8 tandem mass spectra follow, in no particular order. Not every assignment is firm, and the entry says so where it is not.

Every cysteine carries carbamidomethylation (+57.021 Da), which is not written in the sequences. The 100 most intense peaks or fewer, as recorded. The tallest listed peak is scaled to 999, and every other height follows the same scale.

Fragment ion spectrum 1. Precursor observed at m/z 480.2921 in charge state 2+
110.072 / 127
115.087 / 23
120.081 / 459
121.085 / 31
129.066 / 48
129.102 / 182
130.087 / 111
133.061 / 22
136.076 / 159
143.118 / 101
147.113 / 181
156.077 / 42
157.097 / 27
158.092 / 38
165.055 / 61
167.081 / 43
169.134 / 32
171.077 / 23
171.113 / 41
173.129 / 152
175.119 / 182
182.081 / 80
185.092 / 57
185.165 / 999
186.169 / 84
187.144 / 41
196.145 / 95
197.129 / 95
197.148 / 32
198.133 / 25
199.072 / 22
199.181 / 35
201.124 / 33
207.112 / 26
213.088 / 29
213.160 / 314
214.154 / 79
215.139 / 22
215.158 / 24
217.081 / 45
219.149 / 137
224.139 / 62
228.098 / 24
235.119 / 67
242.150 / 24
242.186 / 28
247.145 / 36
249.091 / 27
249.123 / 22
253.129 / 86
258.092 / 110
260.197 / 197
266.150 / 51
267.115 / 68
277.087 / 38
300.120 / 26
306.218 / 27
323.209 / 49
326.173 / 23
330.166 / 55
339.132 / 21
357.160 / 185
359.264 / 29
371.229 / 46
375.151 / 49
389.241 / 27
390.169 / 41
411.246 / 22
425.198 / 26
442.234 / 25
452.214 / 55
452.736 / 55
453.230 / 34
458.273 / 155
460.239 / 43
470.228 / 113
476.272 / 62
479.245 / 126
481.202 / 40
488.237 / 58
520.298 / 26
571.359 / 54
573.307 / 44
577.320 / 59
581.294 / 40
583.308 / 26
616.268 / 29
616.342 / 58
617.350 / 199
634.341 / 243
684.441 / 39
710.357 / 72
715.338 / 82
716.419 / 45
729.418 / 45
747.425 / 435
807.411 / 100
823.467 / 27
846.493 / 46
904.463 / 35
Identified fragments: y1-H2O+ at 129.102, y1-NH3+ at 130.087, y1+ at 147.113, a2+ at 185.165, a2+ 13C at 186.169, b2+ at 213.160, y2-H2O+ at 242.186, y2+ at 260.197, internal SEL at 330.166, y3-H2O+ at 371.229, internal GTSE at 375.151, y3+ at 389.241, y4+ at 476.272, y5+ at 577.320, y6+ at 634.341, y7-H2O+ at 729.418, y7+ at 747.425, y8+ at 846.493
Top hit: LVLGTSELK (prob. 0.99)

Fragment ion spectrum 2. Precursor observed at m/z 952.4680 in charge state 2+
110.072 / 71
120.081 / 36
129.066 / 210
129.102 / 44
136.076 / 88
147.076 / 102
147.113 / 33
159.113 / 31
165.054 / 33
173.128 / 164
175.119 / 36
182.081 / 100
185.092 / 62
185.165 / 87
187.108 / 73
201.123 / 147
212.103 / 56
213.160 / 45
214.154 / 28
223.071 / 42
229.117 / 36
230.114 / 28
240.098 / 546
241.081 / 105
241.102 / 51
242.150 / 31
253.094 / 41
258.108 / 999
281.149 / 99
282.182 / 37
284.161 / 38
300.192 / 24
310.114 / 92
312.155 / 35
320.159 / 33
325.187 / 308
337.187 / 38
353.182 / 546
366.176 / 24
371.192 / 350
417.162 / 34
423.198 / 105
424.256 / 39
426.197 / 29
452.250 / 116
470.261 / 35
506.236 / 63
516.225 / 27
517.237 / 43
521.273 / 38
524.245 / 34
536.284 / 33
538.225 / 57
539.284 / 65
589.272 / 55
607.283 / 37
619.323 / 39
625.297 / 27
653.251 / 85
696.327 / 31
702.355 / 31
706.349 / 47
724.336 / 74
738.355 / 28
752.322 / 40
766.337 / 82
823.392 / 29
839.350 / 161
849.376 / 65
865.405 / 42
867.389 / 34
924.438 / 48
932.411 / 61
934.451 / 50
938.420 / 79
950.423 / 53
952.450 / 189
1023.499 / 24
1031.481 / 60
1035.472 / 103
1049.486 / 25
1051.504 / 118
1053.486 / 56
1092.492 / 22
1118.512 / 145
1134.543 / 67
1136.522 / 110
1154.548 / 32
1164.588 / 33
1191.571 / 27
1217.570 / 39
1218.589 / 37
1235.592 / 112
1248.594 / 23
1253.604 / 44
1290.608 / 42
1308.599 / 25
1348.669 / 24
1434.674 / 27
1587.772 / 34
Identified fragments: none
Top hit: no peptide assigned

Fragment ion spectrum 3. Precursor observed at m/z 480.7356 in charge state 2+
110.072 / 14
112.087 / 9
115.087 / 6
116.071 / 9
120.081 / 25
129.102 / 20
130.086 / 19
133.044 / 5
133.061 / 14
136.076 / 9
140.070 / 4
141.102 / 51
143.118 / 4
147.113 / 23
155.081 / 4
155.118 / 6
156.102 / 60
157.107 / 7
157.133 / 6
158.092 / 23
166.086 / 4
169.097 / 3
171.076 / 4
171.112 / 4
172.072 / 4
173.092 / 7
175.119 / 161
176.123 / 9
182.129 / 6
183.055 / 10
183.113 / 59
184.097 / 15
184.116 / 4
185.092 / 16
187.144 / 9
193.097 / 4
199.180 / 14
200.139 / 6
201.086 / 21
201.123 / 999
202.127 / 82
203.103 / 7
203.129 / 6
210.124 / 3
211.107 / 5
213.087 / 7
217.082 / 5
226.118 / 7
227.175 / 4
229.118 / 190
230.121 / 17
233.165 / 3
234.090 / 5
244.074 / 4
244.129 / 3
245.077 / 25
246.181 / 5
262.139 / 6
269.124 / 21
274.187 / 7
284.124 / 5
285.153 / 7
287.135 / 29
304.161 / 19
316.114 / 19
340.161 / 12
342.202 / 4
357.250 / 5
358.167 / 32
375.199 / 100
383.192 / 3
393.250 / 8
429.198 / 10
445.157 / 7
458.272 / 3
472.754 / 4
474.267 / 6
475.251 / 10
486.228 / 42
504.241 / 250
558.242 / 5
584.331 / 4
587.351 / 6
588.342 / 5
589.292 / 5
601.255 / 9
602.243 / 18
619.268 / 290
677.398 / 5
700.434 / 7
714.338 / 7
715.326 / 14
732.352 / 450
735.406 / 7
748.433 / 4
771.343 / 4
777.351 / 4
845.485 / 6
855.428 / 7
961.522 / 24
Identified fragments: imm(R-NH3) at 112.087, y1-H2O+ at 157.107, y1-NH3+ at 158.092, internal EA-CO at 173.092, y1+ at 175.119, y1+ 13C at 176.123, internal IL-CO at 199.180, internal EA at 201.086, a2+ at 201.123, a2+ 13C at 202.127, a2+ 13C2 at 203.129, b2-H2O+ at 211.107, internal DE-CO at 217.082, internal IL at 227.175, b2+ at 229.118, b2+ 13C at 230.121, internal DE at 245.077, y2-NH3+ at 287.135, y2+ at 304.161, internal DEA at 316.114, b3+ at 342.202, y3+ at 375.199, internal LDEA at 429.198, internal DEAE at 445.157, y4-H2O+ at 486.228, y4+ at 504.241, y5-H2O+ at 601.255, y5-NH3+ at 602.243, y5+ at 619.268, y6-H2O+ at 714.338, y6-NH3+ at 715.326, y6+ at 732.352
Top hit: DILDEAER (prob. 0.98)

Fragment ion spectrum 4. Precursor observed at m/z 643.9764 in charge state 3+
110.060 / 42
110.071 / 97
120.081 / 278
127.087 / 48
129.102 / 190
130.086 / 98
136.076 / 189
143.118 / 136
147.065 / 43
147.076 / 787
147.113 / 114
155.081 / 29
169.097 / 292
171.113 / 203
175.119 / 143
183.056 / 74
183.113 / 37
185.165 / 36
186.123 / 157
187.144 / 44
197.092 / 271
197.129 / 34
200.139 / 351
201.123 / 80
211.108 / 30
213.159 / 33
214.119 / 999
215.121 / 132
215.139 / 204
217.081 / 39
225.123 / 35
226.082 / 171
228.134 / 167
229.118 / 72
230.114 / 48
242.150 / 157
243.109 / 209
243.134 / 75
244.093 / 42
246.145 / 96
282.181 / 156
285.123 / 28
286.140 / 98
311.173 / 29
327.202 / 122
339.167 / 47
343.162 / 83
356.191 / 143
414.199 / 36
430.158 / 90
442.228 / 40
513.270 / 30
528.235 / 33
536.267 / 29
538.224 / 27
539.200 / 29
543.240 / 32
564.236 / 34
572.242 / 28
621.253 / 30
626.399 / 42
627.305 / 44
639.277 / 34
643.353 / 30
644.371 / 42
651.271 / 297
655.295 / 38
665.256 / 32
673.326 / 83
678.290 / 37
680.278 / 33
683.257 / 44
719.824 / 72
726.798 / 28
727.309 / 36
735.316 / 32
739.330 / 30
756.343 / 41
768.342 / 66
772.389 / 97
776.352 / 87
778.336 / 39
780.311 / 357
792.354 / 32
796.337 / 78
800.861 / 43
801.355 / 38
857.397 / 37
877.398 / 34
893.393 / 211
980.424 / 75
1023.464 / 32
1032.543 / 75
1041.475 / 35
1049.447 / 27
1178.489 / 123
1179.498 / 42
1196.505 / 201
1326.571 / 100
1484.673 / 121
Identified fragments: none
Top hit: unidentified

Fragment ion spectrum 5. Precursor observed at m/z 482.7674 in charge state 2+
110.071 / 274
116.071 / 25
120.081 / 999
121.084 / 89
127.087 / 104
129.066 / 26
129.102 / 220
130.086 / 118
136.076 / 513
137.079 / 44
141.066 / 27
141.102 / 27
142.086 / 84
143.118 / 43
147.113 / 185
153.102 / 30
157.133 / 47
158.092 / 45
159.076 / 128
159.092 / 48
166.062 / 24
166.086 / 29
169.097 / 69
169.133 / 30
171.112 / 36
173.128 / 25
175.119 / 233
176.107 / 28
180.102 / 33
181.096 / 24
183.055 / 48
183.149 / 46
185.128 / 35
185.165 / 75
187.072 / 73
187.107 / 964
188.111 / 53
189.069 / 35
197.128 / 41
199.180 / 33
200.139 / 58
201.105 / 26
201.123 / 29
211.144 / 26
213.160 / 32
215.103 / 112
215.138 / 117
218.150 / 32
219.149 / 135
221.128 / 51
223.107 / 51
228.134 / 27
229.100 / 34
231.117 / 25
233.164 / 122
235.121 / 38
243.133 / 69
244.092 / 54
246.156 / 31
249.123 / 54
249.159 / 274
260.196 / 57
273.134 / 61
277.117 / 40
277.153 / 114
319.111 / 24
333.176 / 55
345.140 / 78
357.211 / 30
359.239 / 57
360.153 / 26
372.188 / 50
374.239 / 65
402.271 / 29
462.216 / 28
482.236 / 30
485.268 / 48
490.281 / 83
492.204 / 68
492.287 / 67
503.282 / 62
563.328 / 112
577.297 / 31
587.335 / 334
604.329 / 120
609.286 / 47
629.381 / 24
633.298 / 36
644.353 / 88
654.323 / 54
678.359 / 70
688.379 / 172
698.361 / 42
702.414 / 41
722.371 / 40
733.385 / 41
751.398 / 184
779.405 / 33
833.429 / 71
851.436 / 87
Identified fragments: imm(Y) at 136.076, imm(Y) 13C at 137.079, y1-NH3+ at 158.092, y1+ at 175.119, y2+ at 246.156, a2+ at 249.159, b2+ at 277.153, y3+ at 359.239, y4+ at 490.281, y5+ at 587.335, y6+ at 688.379, y7-H2O+ at 833.429, y7+ at 851.436
Top hit: IYTPMLAR (prob. 0.98)

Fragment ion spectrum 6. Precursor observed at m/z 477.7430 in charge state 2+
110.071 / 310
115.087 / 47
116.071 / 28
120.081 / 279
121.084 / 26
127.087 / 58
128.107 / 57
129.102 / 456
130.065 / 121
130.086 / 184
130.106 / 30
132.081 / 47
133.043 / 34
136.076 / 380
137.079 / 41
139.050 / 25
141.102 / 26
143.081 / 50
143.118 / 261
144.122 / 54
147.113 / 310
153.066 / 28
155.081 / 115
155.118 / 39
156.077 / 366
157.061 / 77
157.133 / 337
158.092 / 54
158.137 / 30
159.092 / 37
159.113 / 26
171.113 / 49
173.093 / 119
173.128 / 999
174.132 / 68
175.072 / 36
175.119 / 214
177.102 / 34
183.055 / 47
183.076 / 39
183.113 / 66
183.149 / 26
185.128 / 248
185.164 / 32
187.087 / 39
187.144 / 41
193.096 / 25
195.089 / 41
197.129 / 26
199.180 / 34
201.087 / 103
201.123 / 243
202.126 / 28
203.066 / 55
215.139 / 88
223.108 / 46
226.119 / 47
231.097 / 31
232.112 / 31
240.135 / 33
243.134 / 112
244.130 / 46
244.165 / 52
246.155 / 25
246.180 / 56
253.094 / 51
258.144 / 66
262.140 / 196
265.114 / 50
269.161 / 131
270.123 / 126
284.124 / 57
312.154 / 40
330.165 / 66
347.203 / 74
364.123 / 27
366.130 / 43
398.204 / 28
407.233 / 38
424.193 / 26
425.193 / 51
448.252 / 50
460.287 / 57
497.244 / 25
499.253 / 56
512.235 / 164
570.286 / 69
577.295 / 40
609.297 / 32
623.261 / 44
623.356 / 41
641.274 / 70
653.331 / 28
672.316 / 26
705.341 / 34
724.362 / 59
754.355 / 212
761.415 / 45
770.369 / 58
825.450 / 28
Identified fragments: y1-H2O+ at 129.102, y1-NH3+ at 130.086, y1-H2O+ 13C at 130.106, imm(Y) at 136.076, imm(Y) 13C at 137.079, y1+ at 147.113, a2+ at 173.128, a2+ 13C at 174.132, b2-H2O+ at 183.113, b2+ at 201.123, b2+ 13C at 202.126, y2-H2O+ at 244.130, y2+ at 262.140, internal LES-H2O at 312.154, internal LES at 330.165, internal SYD at 366.130, y4+ at 512.235, y5-H2O+ at 623.261, y5+ at 641.274, y6+ at 754.355
Top hit: TVLESYDK (prob. 0.80)

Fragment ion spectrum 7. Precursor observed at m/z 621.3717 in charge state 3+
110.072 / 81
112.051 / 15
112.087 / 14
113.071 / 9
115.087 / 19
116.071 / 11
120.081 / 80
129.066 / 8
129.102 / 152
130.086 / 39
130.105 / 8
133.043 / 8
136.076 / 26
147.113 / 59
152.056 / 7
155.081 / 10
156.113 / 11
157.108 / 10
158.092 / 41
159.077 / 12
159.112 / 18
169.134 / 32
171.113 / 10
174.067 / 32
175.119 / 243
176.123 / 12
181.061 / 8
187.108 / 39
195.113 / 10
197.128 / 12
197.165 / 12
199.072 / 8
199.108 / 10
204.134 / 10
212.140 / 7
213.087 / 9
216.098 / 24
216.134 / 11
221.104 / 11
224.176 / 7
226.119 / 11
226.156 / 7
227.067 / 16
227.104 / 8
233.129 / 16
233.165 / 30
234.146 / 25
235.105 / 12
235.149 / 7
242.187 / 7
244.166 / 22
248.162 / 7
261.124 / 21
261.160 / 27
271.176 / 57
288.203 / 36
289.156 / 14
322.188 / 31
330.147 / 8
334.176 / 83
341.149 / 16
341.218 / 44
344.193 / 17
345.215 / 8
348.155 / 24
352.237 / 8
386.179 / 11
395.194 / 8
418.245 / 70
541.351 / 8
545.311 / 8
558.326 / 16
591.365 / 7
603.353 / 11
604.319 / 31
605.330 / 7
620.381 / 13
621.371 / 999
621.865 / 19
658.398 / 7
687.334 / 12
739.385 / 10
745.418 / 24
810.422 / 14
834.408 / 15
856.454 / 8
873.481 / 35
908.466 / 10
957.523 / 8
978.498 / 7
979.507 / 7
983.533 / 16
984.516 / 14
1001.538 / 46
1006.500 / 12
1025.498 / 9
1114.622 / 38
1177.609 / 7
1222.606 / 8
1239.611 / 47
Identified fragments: none
Top hit: no confident match

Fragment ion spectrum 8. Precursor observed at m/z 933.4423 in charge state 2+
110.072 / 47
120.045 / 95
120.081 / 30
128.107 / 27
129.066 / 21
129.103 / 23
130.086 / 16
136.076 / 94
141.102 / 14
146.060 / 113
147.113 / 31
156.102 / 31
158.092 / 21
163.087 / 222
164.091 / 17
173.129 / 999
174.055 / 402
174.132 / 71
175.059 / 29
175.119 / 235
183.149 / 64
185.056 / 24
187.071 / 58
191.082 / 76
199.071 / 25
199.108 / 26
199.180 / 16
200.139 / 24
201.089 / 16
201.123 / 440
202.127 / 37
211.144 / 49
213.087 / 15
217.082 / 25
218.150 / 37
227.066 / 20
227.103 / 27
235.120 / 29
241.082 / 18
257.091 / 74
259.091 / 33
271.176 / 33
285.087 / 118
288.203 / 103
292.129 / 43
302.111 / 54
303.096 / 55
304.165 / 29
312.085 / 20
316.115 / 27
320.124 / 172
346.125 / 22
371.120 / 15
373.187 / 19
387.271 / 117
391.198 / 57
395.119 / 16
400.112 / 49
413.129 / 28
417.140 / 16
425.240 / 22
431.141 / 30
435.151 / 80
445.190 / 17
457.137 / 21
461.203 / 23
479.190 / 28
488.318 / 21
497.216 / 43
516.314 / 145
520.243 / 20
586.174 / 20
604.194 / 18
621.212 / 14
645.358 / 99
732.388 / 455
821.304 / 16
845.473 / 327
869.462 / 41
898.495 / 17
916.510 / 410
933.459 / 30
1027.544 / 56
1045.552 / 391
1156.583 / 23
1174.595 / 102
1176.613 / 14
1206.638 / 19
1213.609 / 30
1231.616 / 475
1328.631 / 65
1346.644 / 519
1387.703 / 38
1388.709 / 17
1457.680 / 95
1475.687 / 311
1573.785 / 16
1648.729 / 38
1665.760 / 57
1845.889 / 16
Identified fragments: none
Top hit: unidentified

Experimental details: The study covers Spodoptera frugiperda and Trichoplusia ni. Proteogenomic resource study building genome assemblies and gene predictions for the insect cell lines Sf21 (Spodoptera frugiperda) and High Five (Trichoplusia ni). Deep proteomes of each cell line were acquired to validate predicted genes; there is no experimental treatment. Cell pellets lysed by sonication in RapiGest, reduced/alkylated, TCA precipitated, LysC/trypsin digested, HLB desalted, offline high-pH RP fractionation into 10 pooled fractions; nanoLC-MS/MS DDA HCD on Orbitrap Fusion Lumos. Protease for the digest: trypsin. Processing: isotope clusters collapsed and converted to charge 1; other peaks left as measured.